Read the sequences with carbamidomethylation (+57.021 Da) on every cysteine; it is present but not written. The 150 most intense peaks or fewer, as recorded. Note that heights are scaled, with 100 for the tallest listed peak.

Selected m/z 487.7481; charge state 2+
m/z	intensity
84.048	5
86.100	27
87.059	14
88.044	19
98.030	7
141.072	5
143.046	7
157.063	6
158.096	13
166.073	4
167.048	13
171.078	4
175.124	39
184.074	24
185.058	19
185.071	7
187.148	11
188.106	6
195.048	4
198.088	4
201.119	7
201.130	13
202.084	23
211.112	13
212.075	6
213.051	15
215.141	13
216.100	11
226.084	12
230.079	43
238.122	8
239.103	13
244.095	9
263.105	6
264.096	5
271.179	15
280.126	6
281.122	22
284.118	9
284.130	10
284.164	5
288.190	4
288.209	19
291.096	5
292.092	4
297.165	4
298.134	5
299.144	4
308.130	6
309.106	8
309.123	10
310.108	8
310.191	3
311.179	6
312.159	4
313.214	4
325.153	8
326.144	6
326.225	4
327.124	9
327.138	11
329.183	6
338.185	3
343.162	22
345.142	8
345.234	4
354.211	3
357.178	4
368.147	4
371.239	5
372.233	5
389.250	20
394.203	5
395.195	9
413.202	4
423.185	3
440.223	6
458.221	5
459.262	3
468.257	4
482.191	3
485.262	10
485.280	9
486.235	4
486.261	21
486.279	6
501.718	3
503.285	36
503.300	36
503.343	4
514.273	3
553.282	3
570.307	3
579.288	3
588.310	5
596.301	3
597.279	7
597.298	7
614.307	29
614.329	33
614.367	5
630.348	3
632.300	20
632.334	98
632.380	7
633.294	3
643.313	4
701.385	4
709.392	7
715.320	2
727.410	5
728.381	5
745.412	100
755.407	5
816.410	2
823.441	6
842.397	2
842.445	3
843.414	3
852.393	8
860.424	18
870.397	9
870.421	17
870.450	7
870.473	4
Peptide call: NDLENTLR
P(correct): 0.95
Mods: none
Elemental formula: C39H67N13O16
Theoretical neutral mass: 973.4829 Da
Cleavages seen: 5 of 7
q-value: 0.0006
Stretches of unproven order: N1-D2, L7-R8
Interpreted peaks:
mz,ion
202.08,a2
213.05,b2-NH3
230.08,b2
271.18,y2-NH3
288.21,y2
325.15,b3-H2O
329.18,internal-NTL
343.16,b3
345.14,internal-ENT
357.18,internal-LEN
371.24,y3-H2O
389.25,y3
485.28,y4-H2O
486.28,y4-H2O 13C
503.30,y4
614.33,y5-H2O
632.33,y5
727.41,y6-H2O
728.38,y6-NH3
745.41,y6
842.45,y7-H2O
843.41,y7-NH3

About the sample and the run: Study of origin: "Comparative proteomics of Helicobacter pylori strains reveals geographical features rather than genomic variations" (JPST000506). Recorded for this sample: organism: Helicobacter pylori. The enzyme used for digestion was trypsin.